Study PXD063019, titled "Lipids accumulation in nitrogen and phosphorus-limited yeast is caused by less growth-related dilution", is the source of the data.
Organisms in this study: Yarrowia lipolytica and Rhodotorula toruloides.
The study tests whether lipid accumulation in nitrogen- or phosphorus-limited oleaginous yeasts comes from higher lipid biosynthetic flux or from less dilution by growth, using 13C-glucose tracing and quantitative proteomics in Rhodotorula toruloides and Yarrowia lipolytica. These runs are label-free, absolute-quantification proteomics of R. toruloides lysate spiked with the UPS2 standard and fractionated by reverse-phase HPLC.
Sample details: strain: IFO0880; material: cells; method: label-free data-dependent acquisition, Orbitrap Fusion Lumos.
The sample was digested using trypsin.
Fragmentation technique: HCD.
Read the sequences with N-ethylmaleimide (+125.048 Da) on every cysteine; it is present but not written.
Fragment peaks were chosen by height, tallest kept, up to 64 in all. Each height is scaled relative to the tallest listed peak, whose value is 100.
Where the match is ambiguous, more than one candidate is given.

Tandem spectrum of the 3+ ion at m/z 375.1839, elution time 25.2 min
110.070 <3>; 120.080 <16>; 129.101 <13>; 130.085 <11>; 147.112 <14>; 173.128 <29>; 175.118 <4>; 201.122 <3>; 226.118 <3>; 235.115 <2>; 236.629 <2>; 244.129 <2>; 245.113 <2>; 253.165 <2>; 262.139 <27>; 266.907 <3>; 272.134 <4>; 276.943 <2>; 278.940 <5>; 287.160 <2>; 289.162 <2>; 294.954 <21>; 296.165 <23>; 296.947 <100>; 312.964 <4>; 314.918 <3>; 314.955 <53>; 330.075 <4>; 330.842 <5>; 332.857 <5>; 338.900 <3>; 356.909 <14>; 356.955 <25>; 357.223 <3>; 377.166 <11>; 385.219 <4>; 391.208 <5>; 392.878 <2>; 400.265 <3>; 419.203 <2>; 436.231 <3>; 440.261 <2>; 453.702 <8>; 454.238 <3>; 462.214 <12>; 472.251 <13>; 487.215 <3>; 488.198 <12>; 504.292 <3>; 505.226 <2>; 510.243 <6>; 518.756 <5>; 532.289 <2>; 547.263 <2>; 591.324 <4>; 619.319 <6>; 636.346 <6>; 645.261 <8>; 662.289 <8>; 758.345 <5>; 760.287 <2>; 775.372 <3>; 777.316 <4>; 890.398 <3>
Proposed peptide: SLRDFQDDK
Match confidence: firm
Lower-ranked matches: none found
Error: -0.6 ppm
Explained intensity: 39%
Bonds covered: 8 of 8
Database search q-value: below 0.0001
Fragment assignments: 173.128 [a2] | 262.139 [y2] | 120.080 [Imm-F] | 147.112 [y1] | 472.251 [b4] | 129.101 [y1-H2O] | 488.198 [y4-NH3] | 462.214 [y7++] | 377.166 [y3] | 130.085 [y1-NH3] | 453.702 [y7-NH3++] | 619.319 [b5] | 510.243 [y8-NH3++] | 518.756 [y8++] | 591.324 [a5] | 385.219 [internal LRD] | 357.223 [b3] | 487.215 [y4-H2O] | 201.122 [b2] | 454.238 [b4-H2O] | 547.263 [internal RDFQ] | 245.113 [y2-NH3] | 236.629 [b4++] | 244.129 [y2-H2O] | 505.226 [y4] | 532.289 [internal LRDF] | 419.203 [internal RDF]